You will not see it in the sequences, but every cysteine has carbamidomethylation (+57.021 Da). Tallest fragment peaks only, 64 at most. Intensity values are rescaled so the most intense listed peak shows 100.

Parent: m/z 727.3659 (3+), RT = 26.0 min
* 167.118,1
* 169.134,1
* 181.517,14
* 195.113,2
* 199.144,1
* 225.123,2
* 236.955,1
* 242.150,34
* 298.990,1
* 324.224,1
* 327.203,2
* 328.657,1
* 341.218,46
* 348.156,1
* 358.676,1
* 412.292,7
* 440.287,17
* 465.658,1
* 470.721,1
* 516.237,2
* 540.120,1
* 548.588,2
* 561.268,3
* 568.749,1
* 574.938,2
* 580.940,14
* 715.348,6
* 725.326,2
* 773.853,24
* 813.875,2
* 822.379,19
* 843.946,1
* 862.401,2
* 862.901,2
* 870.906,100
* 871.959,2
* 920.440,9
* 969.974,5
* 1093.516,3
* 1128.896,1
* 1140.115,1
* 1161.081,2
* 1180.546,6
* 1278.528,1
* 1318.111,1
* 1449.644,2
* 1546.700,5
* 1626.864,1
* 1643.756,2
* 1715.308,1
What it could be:
1. LQVVPPPPGDSPGHSPGGGASGGR, 0.90
Mods: none
Calculated mass: 2179.0770 Da
Precursor mass error: -0.5 ppm
Matched intensity: 83%
Protein match: Uncharacterized protein (CHLRE_08g367250v5, A0A2K3DGY1)
Location: 14-37
Protein's organism: Chlamydomonas reinhardtii
Stretches of unproven order: L1-Q2, P8-D10, P12-S15, P16-R24
Explained peaks: 167.118 internal PP-CO | 195.113 internal PP | 199.144 internal VV | 225.123 b2-NH3 | 242.150 b2 | 327.203 internal QVV | 341.218 b3 | 412.292 a4 | 440.287 b4 | 561.268 internal PPPPGD | 715.348 y9 | 725.326 y17²⁺ | 773.853 y18²⁺ | 822.379 y19²⁺ | 862.401 y20-NH3²⁺ | 862.901 y20-NH3²⁺ M+1 | 870.906 y20²⁺ | 920.440 y21²⁺ | 969.974 y22²⁺ | 1093.516 y13 | 1180.546 y14 | 1449.644 y17 | 1546.700 y18 | 1643.756 y19

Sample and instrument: This sample is of Chlamydomonas reinhardtii origin. Recorded for this sample: strain: CC-4422 (dhc1b-3, mt+); genotype: dhc1b-3 temperature-sensitive dynein-2 heavy chain mutant; material: cilia; treatment: 34 °C for 10 hours, in situ DSSO cross-linking; medium: Tris-acetate-phosphate (TAP); extract: DSSO cross-linked peptides, size exclusion chromatography fraction; fraction: SEC C4. Peptides were produced with trypsin as the protease. Mass spectrometer used: Orbitrap Eclipse.